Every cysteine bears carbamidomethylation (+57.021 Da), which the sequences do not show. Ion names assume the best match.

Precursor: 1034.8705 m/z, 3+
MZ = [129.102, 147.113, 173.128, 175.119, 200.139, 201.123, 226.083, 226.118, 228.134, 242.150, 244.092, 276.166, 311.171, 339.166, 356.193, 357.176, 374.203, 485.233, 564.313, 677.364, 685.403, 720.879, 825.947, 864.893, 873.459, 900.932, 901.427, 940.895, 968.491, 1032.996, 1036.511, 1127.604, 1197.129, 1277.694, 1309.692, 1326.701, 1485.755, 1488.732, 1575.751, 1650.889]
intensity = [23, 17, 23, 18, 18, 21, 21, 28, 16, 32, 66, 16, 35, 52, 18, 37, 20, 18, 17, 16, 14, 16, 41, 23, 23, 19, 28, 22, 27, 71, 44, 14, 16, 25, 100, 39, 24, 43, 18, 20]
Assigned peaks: y1-H2O (129.102), y1 (147.113), b2-H2O (226.083), b2 (244.092), b3-H2O (339.166), NLQ internal (356.193), b3 (357.176), b4 (485.233), y9^2 (564.313), y11^2 (677.364), y12^2 (720.879), y14^2 (825.947), y22^2 (1197.129), y24^2 (1309.692), y14 (1650.889)
Plausible peptides:
1) ENLQPQSSGVQGQVPISPEPLQRPEM(+15.99)LK (90%)
Calculated monoisotopic mass: 3101.5815 Da | Precursor mass error: +2.6 ppm | Explained intensity: 42% | Bonds covered: 9 of 27 | From protein: CUE domain-containing protein 2 (CUEDC2, Q9H467) | Location: 94-121 | Protein's organism: Homo sapiens | Residues the ladder does not order: E1-N2, P5-Q6, S7-V14, P15-I16, P18-E19, P20-L27

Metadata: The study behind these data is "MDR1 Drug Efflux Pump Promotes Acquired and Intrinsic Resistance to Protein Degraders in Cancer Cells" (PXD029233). Derived from Homo sapiens. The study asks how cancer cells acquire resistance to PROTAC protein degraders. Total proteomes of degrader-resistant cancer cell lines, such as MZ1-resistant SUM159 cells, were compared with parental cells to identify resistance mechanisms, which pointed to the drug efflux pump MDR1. Proteins were subjected to digestion with trypsin. How were the ions fragmented? By HCD.